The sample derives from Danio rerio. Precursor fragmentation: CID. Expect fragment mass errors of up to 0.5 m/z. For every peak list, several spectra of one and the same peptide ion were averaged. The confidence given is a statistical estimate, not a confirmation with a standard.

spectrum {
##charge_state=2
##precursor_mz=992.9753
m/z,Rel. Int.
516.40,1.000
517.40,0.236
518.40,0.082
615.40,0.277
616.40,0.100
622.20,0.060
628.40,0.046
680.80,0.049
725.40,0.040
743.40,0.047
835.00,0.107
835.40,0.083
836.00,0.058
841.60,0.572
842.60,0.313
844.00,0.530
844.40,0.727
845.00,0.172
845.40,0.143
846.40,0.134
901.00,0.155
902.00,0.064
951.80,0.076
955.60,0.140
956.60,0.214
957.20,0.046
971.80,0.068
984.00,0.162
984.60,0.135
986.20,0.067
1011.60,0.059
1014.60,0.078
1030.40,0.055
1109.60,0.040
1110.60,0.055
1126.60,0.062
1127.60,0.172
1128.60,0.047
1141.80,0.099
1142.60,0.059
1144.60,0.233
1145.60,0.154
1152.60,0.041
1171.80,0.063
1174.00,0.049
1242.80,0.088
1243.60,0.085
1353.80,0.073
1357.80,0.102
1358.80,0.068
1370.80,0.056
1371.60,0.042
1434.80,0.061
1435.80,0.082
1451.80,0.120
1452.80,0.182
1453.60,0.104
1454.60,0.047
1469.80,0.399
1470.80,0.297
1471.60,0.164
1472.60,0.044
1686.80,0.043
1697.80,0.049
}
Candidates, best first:
- ANIPTMDTGENPEVPFPR [secure]
Monoisotopic mass: 1983.9360 Da; Share of listed intensity explained: 71%
Matched peaks: 516.40 -> y4, 517.40 -> y4 M+1, 615.40 -> y5, 616.40 -> y5 M+1, 628.40 -> b6, 725.40 -> b7-H2O, 743.40 -> b7, 835.00 -> y15-H2O(2+), 841.60 -> y7, 842.60 -> y7 M+1, 844.00 -> y15(2+), 844.40 -> b8, 955.60 -> y8, 984.00 -> prec-H2O(2+), 1030.40 -> b10, 1126.60 -> b11-H2O, 1127.60 -> b11-NH3, 1128.60 -> b11-NH3 M+1, 1141.80 -> y10, 1144.60 -> b11, 1145.60 -> b11 M+1, 1242.80 -> y11, 1353.80 -> b13-NH3, 1357.80 -> y12, 1358.80 -> y12 M+1, 1370.80 -> b13, 1451.80 -> b14-H2O, 1452.80 -> b14-NH3, 1469.80 -> b14, 1470.80 -> b14 M+1, 1686.80 -> y15